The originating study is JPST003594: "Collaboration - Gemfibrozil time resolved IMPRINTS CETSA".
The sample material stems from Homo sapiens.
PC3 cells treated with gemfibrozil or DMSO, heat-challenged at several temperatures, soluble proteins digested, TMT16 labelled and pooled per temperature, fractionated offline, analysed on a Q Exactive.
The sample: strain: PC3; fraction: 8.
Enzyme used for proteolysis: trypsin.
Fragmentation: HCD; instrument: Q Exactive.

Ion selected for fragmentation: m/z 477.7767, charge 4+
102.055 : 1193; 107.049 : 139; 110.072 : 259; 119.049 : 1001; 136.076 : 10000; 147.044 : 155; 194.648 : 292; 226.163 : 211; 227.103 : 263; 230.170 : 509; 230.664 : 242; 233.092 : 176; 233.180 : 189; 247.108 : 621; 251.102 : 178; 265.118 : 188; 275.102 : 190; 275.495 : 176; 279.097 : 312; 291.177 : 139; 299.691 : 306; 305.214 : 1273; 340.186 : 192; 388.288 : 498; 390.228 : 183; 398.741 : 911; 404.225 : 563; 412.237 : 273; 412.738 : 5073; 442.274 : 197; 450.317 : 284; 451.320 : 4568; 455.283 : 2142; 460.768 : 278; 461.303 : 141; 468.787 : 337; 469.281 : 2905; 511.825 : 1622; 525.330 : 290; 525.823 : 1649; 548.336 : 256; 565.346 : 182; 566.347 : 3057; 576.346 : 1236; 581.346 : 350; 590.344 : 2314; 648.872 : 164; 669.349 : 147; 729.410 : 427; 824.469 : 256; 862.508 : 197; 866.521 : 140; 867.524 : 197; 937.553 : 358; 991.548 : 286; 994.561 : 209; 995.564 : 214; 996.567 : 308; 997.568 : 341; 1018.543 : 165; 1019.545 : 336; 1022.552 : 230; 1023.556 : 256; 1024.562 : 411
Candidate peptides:
#1 (tmtpro)-HRPELIEYDK(tmtpro) - 99%
Theoretical neutral mass: 1907.0762 Da | Precursor error: +0.8 ppm | Explained intensity: 70% | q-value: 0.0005 | Organism: Homo sapiens | Residues the ladder does not order: P3-E4
Assigned peaks: 451.32 y1; 226.16 y1^2+; 566.35 y2; 729.41 y3; 442.27 b1; 299.69 b2^2+; 824.47 b4; 412.74 b4^2+; 275.50 b4^3+; 937.55 b5; 469.28 b5^2+; 525.82 b6^2+; 590.34 b7^2+; 548.34 y2-H2O; 581.35 b2-NH3; 291.18 b2-NH3^2+; 404.23 b4-NH3^2+; 460.77 b5-NH3^2+; 227.10 internal PE; 251.10 internal YD-CO; 279.10 internal YD; 340.19 internal PEL; 102.06 immonium E; 110.07 immonium H; 136.08 immonium Y; 305.21 intact tag